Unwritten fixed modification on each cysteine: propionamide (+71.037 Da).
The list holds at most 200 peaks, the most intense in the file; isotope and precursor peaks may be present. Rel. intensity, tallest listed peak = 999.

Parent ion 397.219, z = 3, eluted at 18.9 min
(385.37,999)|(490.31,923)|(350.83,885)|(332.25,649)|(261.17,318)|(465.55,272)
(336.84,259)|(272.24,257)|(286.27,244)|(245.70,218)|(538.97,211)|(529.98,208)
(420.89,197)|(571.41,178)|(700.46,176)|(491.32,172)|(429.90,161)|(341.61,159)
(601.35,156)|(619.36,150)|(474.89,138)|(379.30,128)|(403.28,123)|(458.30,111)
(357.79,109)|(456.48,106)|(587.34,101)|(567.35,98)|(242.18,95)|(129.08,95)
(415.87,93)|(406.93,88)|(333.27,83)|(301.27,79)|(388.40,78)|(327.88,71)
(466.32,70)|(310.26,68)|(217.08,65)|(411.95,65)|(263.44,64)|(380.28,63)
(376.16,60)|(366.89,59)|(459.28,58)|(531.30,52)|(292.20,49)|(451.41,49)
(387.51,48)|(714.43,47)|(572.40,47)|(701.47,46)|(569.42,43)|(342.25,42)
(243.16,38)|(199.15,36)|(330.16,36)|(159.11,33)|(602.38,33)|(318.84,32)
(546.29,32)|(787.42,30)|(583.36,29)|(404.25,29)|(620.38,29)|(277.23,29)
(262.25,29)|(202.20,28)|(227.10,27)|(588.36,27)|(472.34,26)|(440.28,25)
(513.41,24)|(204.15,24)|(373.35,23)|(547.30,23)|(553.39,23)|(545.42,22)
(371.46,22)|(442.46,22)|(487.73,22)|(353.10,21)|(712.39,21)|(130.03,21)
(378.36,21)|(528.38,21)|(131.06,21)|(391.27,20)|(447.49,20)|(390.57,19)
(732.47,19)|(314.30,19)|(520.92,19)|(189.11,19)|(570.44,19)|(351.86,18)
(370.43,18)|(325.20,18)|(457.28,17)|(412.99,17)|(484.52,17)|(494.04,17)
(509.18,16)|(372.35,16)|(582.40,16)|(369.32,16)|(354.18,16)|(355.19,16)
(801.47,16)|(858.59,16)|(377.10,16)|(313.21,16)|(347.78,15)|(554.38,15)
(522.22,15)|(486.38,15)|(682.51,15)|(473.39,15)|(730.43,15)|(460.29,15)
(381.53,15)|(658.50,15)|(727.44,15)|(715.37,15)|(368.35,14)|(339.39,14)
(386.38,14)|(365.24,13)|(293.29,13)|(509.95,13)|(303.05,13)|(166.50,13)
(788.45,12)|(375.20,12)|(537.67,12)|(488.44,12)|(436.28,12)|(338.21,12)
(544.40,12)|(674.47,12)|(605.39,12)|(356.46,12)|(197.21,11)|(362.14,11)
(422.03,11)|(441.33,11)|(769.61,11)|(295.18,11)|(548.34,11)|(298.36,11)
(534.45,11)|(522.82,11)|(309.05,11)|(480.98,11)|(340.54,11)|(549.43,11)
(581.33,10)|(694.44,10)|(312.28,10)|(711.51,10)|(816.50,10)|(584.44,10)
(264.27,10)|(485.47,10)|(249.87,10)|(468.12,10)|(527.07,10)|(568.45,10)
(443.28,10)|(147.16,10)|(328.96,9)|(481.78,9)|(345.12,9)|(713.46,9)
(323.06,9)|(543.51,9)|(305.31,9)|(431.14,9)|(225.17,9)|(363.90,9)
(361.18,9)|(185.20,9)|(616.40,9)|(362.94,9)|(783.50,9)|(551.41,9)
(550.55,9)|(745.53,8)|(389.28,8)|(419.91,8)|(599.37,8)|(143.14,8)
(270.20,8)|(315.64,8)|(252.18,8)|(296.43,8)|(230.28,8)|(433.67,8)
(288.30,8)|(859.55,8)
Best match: LKSELESAAGGK [99%]
Modifications: none | Matched intensity: 61% | Neutral mass: 1188.635 Da | Order taken from the database: S3-E4, G11-K12
Fragment ions: y2 = 204.15; y3 = 261.17; y4 = 332.25; y5 = 403.28; y6 = 490.31; y6^2+ = 245.70; y7 = 619.36; y7^2+ = 310.26; y10^2+ = 474.89; y11^2+ = 538.97; b2 = 242.18; b4 = 458.30; b5 = 571.41; b5^2+ = 286.27; b6 = 700.46; b6^2+ = 350.83; b7 = 787.42; b8^2+ = 429.90; b9^2+ = 465.55; y7-H2O = 601.35; y8-H2O^2+ = 357.79; y11-H2O^2+ = 529.98; b4-H2O = 440.28; b5-H2O = 553.39; b8-H2O^2+ = 420.89; b9-H2O^2+ = 456.48; b7-H2O^2+ or y5-H2O = 385.37; y5 M+1 = 404.25; y6 M+1 = 491.32; b5 M+1 = 572.40; y7-H2O M+1 = 602.38; y7 M+1 = 620.38; b6 M+1 = 701.47; b7 M+1 = 788.45

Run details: Sample details: run type: fraction series; organism: Methanosaeta and Candidatus Velamenicoccus archaeovorus (enrichment culture); material: cells; medium: methanogenic medium with limonene as carbon source; fraction: gel slice 02. The peptides result from digestion with trypsin. Which instrument and fragmentation? LTQ Orbitrap Velos and CID. The fragment scans are low resolution (about ±0.5 m/z).